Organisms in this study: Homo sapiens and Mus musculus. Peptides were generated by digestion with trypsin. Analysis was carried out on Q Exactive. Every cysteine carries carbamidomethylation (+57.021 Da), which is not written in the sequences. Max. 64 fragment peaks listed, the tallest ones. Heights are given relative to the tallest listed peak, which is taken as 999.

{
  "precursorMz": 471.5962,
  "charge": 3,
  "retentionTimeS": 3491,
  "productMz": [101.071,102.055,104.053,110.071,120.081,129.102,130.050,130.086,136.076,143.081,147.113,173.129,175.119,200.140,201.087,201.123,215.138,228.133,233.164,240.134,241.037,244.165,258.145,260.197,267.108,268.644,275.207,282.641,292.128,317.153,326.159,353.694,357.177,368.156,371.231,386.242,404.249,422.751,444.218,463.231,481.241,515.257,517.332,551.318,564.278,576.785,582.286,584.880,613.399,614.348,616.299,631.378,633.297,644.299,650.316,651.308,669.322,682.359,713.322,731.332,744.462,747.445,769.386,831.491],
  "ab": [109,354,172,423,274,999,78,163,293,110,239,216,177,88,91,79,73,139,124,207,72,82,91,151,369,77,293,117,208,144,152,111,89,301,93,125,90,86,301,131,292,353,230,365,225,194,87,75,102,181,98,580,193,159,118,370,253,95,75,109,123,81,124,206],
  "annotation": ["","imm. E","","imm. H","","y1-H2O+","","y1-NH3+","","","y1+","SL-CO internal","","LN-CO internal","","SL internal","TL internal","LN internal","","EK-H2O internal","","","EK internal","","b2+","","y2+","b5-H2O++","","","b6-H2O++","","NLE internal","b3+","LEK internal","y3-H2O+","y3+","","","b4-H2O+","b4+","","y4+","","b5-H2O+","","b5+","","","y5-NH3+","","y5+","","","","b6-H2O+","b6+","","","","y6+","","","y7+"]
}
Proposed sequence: HETLTSLNLEKK, 99%
Modifications: none
Formula: C61H105N17O21
Mass error: -0.2 ppm
Intensity explained: 61%
Bond coverage: 10 of 11
Source protein: Protein FAM162A (FAM162A, Q96A26)
Precursor neutral mass: 1411.767 Da
Looks chimeric with: SRAEAESMYQIK, 3+, precursor 471.57. Ions: y2+ 260.197, b4+ 444.218, b5+ 515.257, y4+ 551.318, b6+ 644.299, y5+ 682.359, b7+ 731.332, y6+ 769.386